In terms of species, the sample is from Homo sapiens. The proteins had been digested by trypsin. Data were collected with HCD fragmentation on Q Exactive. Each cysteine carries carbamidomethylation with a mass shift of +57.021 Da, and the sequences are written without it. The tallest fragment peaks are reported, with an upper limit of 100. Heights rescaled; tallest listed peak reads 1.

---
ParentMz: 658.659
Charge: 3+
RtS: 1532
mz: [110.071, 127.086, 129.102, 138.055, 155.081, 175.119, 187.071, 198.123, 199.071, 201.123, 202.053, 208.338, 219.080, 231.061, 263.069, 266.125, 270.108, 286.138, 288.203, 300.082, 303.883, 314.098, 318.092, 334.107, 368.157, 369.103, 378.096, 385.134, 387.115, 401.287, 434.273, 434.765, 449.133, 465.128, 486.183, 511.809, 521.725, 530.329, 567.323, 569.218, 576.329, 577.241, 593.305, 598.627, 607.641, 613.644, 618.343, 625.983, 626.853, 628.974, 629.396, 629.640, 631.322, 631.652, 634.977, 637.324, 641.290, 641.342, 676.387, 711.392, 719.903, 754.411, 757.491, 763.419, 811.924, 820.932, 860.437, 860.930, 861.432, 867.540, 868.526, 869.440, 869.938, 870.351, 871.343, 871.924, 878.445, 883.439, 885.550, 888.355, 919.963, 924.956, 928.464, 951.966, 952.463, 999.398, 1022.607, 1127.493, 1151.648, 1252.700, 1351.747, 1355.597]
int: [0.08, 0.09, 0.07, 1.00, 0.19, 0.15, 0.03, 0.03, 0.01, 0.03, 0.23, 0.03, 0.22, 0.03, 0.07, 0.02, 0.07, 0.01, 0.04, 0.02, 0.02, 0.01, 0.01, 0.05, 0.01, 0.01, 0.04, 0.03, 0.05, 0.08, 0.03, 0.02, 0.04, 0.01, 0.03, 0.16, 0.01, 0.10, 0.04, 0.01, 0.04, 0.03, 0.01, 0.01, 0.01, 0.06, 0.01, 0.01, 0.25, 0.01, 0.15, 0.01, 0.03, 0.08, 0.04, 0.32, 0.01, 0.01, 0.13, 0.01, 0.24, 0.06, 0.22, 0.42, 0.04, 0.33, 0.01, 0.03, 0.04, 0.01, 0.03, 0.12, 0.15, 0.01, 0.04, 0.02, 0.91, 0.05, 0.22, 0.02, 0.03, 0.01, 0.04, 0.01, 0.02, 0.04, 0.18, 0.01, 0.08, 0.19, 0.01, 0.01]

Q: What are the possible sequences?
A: AM[+15.9949]DDSSVTEHQKVELLR (confidence 0.99)

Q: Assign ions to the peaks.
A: y1 = 175.119 | y2 = 288.203 | y3 = 401.287 | y4 = 530.329 | y5 = 629.396 | y6 = 757.491 | y7 = 885.550 | y8 = 1022.607 | y8^2 = 511.809 | y9 = 1151.648 | y9^2 = 576.329 | y10 = 1252.700 | y10^2 = 626.853 | y11^2 = 676.387 | y12^2 = 719.903 | y13^2 = 763.419 | y14^2 = 820.932 | y15^2 = 878.445 | y16^2 = 951.966 | y16^3 = 634.977 | b2 = 219.080 | b3 = 334.107 | b4 = 449.133 | y7-H2O = 867.540 | y7-NH3 = 868.526 | y7-H2O^2 = 434.273 | y7-NH3^2 = 434.765 | y9-H2O^2 = 567.323 | y10-NH3^2 = 618.343 | y12-NH3^2 = 711.392 | y13-H2O^2 = 754.411 | y14-H2O^2 = 811.924 | y15-H2O^2 = 869.440 | y15-NH3^2 = 869.938 | y16-CH4SO^2 = 919.963 | b2-CH4SO = 155.081 | b3-CH4SO = 270.108 | b4-CH4SO = 385.134 | b9-CH4SO = 888.355 | p-CH4SO^3 = 637.324 | internal VT = 201.123 | internal DD = 231.061 | internal M[+15.9949]D = 263.069 | internal HQ = 266.125 | internal DDS-H2O = 300.082 | internal DDS = 318.092 | internal TEH = 368.157 | internal M[+15.9949]DD = 378.096 | internal M[+15.9949]DDS = 465.128 | Imm-H = 110.071 | y16^2 iso1 = 952.463